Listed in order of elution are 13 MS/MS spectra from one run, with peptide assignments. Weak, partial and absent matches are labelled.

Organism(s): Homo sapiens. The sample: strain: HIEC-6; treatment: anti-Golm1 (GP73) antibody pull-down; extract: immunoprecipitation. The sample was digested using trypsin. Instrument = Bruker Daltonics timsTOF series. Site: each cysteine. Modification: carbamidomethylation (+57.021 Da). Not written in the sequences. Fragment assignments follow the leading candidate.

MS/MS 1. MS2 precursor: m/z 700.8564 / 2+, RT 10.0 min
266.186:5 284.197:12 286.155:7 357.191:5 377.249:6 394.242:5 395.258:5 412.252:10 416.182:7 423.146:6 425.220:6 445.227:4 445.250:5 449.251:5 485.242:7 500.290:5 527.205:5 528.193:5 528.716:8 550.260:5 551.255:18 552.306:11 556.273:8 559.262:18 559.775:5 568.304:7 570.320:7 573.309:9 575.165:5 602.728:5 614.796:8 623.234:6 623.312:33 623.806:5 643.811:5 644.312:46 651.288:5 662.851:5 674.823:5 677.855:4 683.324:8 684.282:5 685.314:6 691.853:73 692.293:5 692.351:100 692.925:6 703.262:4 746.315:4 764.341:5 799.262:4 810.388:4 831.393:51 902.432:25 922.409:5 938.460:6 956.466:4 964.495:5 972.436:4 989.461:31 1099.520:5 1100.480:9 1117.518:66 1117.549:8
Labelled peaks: 445.250 [y4], 573.309 [y5 +Q], 831.393 [y7 +EE], 902.432 [y8 +A], 989.461 [y9 +S], 1117.518 [y10 +Q], 559.262 [y10++], 623.312 [y11++ +K], 284.197 [b2 +(ac)-LK], 412.252 [b3 +Q], 570.320 [b5 +SA], 956.466 [b8 +EEQ], 357.191 [y3-NH3], 685.314 [y6-NH3], 972.436 [y9-NH3], 1099.520 [y10-H2O], 1100.480 [y10-NH3], 550.260 [y10-H2O++], 614.796 [y11-NH3++], 266.186 [b2-H2O], 394.242 [b3-H2O], 552.306 [b5-H2O], 810.388 [b7-H2O], 938.460 [b8-H2O], 691.853 [p-H2O++], 692.351 [p-NH3++]
Candidate sequences:
1) (ac)-LKQSAEEQAQAR (confidence 0.80)
2) another sequence or form (confidence 0.20)

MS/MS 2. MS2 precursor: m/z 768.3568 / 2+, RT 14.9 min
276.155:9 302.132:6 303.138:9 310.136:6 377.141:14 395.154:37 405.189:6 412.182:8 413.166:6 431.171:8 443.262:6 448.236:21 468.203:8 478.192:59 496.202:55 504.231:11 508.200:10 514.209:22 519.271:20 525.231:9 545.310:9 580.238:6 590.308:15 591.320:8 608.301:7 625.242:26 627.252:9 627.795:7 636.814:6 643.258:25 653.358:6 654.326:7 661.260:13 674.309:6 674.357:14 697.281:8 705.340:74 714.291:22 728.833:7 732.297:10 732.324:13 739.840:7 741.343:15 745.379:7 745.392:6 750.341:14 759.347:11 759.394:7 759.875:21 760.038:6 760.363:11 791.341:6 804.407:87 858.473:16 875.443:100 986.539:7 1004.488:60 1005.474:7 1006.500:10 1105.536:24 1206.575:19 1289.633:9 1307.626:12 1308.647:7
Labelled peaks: 276.155 [y2 +EK], 448.236 [y4 +TA], 519.271 [y5 +A], 590.308 [y6 +A], 705.340 [y7 +D], 804.407 [y8 +V], 875.443 [y9 +A], 1004.488 [y10 +E], 1105.536 [y11 +T], 1206.575 [y12 +T], 1307.626 [y13 +T], 654.326 [y13++], 431.171 [b4], 661.260 [b6 +TE], 732.297 [b7 +A], 1289.633 [y13-H2O], 413.166 [b4-H2O], 514.209 [b5-H2O], 643.258 [b6-H2O], 714.291 [b7-H2O], 302.132 [a3], 759.347 [p-H2O++]
Candidate sequences:
1) (ac)-GETTTEAVDAATAEK (confidence 0.65)
2) another sequence or form (confidence 0.35)

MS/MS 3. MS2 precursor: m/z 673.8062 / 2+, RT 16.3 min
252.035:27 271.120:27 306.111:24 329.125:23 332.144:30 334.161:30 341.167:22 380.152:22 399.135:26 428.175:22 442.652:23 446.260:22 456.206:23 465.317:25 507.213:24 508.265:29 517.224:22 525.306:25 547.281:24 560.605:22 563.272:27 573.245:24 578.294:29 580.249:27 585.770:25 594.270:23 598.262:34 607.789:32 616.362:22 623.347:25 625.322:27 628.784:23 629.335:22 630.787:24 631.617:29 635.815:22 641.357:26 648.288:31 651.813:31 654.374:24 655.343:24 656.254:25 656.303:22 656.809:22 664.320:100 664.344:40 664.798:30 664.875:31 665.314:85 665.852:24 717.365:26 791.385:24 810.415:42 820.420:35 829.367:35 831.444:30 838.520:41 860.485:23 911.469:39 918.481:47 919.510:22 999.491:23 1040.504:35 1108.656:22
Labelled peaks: 598.262 [y4], 810.415 [y6 +VL], 911.469 [y7 +T], 1040.504 [y8 +E], 594.270 [y9++ +M(ox)], 306.111 [b3 +SAM(ox)], 580.249 [y4-H2O], 664.798 [p-NH3++]
Candidate sequences:
1) SAM(ox)ETVLQYCK isolated at M+1 (confidence 0.75)
2) another sequence or form (confidence 0.25)

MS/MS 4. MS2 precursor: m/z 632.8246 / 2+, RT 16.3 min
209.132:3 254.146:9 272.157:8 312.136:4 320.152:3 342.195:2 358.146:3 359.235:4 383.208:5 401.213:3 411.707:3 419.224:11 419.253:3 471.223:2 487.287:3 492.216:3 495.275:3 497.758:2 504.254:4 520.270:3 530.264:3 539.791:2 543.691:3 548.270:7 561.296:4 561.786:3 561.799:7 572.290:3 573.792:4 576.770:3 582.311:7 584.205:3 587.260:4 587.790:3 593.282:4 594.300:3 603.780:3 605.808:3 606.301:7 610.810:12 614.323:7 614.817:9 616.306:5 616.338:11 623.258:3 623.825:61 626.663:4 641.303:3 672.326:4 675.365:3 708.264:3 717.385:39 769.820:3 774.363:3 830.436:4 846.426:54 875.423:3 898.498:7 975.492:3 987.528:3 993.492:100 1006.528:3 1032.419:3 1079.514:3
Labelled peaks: 359.235 [y3 +ALR], 487.287 [y4 +Q], 616.338 [y5 +E], 717.385 [y6 +T], 846.426 [y7 +E], 993.492 [y8 +F], 561.296 [y9++ +K], 272.157 [b2 +(ac)-TK], 419.224 [b3 +F], 548.270 [b4 +E], 975.492 [y8-H2O], 254.146 [b2-H2O], 401.213 [b3-H2O], 530.264 [b4-H2O], 520.270 [a4], 623.825 [p-H2O++]
Candidate sequences:
1) (ac)-TKFETEQALR (confidence 0.75)
2) TK(ac)FETEQALR (confidence 0.05)
3) another sequence or form (confidence 0.20)
Same sequence; the site is what is uncertain.

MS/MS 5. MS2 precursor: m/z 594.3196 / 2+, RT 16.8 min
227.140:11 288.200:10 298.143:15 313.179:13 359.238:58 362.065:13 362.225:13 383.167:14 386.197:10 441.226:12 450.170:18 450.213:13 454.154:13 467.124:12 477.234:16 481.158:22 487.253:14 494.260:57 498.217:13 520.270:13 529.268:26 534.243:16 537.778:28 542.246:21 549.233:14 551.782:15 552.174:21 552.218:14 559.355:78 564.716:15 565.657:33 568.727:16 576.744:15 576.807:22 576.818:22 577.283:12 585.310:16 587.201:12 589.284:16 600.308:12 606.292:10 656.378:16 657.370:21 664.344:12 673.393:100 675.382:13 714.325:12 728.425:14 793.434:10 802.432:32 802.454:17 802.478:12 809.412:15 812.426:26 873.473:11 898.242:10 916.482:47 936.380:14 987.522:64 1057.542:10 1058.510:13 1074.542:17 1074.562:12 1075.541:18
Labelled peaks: 288.200 [y2 +VR(me)], 359.238 [y3 +A], 559.355 [y5 +SL], 673.393 [y6 +N], 802.432 [y7 +E], 916.482 [y8 +N], 987.522 [y9 +A], 494.260 [y9++], 1074.562 [y10 +S], 537.778 [y10++], 386.197 [b4], 656.378 [y6-NH3], 1057.542 [y10-NH3], 529.268 [y10-NH3++], 498.217 [b5-NH3], 585.310 [p-H2O++]
Candidate sequences:
1) ISANENSLAVR(me) (confidence 0.90)

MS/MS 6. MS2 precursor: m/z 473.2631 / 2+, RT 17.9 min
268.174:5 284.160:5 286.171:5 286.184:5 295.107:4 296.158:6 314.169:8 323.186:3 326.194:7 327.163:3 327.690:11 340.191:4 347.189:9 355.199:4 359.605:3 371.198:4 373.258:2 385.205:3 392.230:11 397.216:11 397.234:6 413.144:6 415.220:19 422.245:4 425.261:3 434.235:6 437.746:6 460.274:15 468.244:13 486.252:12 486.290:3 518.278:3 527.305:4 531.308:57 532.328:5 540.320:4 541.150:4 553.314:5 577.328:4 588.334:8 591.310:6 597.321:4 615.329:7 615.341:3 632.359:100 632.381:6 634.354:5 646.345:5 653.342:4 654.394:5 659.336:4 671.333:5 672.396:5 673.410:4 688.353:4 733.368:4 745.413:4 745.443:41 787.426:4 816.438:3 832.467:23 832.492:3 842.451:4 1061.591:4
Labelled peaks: 347.189 [y3 +EAK], 460.274 [y4 +L], 531.308 [y5 +A], 632.359 [y6 +T], 745.443 [y7 +I], 832.467 [y8 +S], 314.169 [b3 +(ac)-ASI], 415.220 [b4 +T], 486.252 [b5 +A], 615.329 [y6-NH3], 296.158 [b3-H2O], 468.244 [b5-H2O], 286.171 [a3], 385.205 [int. ALEA]
Candidate sequences:
1) (ac)-ASITALEAK (confidence 0.85)
2) another sequence or form (confidence 0.15)

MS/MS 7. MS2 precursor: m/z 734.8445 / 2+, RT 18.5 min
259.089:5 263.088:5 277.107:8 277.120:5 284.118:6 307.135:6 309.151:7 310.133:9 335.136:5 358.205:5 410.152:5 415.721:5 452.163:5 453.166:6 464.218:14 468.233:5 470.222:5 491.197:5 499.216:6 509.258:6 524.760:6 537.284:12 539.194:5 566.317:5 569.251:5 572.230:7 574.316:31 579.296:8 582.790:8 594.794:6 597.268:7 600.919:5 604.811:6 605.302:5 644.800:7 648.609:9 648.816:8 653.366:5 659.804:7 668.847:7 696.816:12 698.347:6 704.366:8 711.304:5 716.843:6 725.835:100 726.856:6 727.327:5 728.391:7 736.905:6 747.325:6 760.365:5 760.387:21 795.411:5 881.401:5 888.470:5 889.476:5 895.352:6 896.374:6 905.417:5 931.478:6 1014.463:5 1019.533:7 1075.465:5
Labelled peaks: 574.316 [y5], 760.387 [y7 +GE], 888.470 [y8 +K], 509.258 [y9++ +E], 582.790 [y10++ +F], 452.163 [b3 +(ac)-MMF], 895.352 [b7], 358.205 [y3-H2O], 1075.465 [b9-H2O], 277.107 [a2], 725.835 [p-H2O++], 889.476 [y8 iso1]
Candidate sequences:
1) (ac)-MMFEKGEPTQTK (confidence 0.35)
2) another sequence or form (confidence 0.65)

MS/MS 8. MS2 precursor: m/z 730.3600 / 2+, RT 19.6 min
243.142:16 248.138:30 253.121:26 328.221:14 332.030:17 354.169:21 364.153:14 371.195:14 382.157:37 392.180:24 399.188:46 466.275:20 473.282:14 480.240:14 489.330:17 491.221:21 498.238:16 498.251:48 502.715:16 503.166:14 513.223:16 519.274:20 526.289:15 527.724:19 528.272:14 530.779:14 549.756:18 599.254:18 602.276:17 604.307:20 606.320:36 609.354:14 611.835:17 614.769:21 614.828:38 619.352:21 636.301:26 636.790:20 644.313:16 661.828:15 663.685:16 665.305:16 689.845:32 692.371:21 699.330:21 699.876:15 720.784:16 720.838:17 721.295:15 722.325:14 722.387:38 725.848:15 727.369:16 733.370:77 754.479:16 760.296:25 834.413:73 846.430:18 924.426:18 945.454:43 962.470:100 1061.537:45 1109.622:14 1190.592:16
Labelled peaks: 519.274 [y5], 733.370 [y7 +DV], 834.413 [y8 +T], 962.470 [y9 +Q], 1061.537 [y10 +V], 1190.592 [y11 +E], 399.188 [b3 +(ac)-INE], 498.251 [b4 +V], 727.369 [b6 +QT], 945.454 [y9-NH3], 644.313 [y12-NH3++], 253.121 [b2-NH3], 382.157 [b3-NH3], 480.240 [b4-H2O], 924.426 [b8-NH3], 371.195 [a3]
Candidate sequences:
1) (ac)-INEVQTDVGVDTK (confidence 0.80)
2) another sequence or form (confidence 0.20)

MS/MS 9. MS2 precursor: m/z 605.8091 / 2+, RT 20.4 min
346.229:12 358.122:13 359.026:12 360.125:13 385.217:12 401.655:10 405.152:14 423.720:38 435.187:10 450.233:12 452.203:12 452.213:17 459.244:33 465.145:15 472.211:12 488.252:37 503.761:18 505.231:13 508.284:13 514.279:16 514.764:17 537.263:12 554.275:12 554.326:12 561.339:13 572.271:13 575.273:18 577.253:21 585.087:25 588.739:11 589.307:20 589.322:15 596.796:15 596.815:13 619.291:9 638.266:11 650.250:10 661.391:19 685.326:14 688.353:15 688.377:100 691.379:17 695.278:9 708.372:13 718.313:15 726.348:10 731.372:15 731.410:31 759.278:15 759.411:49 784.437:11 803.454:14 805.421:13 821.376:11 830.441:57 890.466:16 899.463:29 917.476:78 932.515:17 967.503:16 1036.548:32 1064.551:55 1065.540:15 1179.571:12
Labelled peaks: 452.213 [y4], 488.252 [b4], 589.307 [b5 +T], 688.377 [b6 +V], 759.411 [b7 +A], 830.441 [b8 +A], 917.476 [b9 +S], 459.244 [b9++], 1064.551 [b10 +F], 435.187 [y4-NH3], 505.231 [y5-H2O], 572.271 [b5-NH3], 899.463 [b9-H2O], 450.233 [b9-H2O++], 1036.548 [a10], 596.815 [p-H2O++]
Candidate sequences:
1) SRPFTVAASFQ (confidence 0.99)

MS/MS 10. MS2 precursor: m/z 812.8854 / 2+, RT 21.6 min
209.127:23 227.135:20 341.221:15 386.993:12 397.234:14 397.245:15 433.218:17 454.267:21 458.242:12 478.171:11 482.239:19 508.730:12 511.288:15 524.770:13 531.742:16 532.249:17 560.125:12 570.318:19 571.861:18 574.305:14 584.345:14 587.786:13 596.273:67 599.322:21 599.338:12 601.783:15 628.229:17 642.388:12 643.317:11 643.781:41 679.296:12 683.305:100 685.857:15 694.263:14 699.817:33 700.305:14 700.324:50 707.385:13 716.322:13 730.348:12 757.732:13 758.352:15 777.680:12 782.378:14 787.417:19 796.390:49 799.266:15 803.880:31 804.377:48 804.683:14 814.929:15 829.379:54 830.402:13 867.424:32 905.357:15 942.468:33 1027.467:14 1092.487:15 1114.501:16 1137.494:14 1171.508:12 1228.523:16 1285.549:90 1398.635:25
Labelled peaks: 482.239 [y4], 596.273 [y6 +GG], 683.305 [y7 +S], 796.390 [y8 +I], 867.424 [y9 +A], 1027.467 [y10 +C], 1114.501 [y11 +S], 1171.508 [y12 +G], 1228.523 [y13 +G], 1285.549 [y14 +G], 1398.635 [y15 +I], 699.817 [y15++], 227.135 [b2 +(+26)-IS], 397.245 [b4 +IG], 454.267 [b5 +G], 511.288 [b6 +G], 758.352 [b8 +SC], 829.379 [b9 +A], 942.468 [b10 +I], 209.127 [b2-H2O], 730.348 [a8], 803.880 [p-H2O++], 804.377 [p-NH3++], 700.324 [y15++ iso1]
Candidate sequences:
1) (+26)-ISIGGGSCAISGGYGSR (confidence 0.85)
2) another sequence or form (confidence 0.15)

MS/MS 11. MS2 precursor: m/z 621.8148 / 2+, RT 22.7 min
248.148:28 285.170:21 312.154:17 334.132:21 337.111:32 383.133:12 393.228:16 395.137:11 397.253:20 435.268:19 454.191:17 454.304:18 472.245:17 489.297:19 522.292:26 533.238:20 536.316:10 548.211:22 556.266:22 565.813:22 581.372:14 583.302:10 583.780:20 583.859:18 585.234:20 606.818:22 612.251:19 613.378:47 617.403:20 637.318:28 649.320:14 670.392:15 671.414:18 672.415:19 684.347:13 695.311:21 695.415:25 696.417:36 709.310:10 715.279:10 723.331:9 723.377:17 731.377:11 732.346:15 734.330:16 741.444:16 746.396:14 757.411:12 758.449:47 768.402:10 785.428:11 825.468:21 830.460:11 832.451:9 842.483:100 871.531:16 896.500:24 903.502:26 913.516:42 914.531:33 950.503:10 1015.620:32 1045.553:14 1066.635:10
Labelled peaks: 397.253 [y3 +IHK], 581.372 [y5 +AL], 695.415 [y6 +N], 842.483 [y7 +F], 913.516 [y8 +A], 548.211 [b5], 896.500 [y8-NH3], 383.133 [b4-H2O], 715.279 [b7-H2O], 435.268 [int. ALIH]
Candidate sequences:
1) (+26)-DGMAFNALIHK (confidence 0.65)
2) another sequence or form (confidence 0.35)

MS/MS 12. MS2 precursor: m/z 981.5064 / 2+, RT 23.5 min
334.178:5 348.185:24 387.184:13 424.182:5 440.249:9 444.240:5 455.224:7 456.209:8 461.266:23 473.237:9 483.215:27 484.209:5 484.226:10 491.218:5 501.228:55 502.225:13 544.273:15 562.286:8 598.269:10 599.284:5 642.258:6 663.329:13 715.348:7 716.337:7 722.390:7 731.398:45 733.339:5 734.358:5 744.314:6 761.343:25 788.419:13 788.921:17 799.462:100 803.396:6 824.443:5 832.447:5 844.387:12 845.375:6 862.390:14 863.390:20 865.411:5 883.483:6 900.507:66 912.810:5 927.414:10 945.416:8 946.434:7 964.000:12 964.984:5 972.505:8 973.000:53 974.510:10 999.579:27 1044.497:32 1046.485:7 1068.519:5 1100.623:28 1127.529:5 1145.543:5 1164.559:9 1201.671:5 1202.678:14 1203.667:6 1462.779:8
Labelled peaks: 348.185 [y3 +NSK], 461.266 [y4 +I], 799.462 [y7 +PQI], 900.507 [y8 +T], 999.579 [y9 +V], 1100.623 [y10 +T], 1201.671 [y11 +T], 731.398 [y13++ +PY], 788.419 [y14++ +N], 387.184 [b4], 501.228 [b5 +N], 761.343 [b7 +PY], 862.390 [b8 +T], 444.240 [y4-NH3], 883.483 [y8-NH3], 722.390 [y13-H2O++], 483.215 [b5-H2O], 744.314 [b7-NH3], 844.387 [b8-H2O], 945.416 [b9-H2O], 1044.497 [b10-H2O], 1145.543 [b11-H2O], 972.505 [p-H2O++], 973.000 [p-NH3++], 440.249 [int. TPQI], 562.286 [int. PYTTV], 663.329 [int. PYTTVT], 788.921 [y14++ iso1]
Candidate sequences:
1) (ac)-LSGSNPYTTVTPQIINSK (confidence 0.85)
2) another sequence or form (confidence 0.15)

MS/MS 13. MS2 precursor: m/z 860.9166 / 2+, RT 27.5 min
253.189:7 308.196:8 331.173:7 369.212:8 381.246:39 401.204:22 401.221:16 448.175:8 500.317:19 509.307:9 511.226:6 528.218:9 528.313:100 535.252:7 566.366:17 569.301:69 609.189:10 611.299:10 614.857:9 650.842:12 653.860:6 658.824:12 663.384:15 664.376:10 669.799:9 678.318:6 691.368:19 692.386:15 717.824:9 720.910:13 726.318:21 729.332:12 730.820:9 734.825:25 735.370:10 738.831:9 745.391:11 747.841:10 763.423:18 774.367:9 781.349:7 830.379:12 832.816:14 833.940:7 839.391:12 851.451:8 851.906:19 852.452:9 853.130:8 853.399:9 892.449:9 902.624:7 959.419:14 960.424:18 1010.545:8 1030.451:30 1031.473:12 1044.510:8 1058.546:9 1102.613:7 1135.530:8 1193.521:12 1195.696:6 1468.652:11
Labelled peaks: 401.204 [y3 +PER], 569.301 [y5 +PA], 729.332 [y6 +C], 830.379 [y7 +T], 959.419 [y8 +E], 1030.451 [y9 +A], 1193.521 [y10 +Y], 1468.652 [y12 +QF], 734.825 [y12++], 253.189 [b2 +(+26)-LL], 381.246 [b3 +Q], 528.313 [b4 +F], 691.368 [b5 +Y], 726.318 [y12-NH3++], 745.391 [b6-NH3], 500.317 [a4], 663.384 [a5], 851.906 [p-H2O++]
Candidate sequences:
1) (+26)-LLQFYAETCPAPER (confidence 0.90)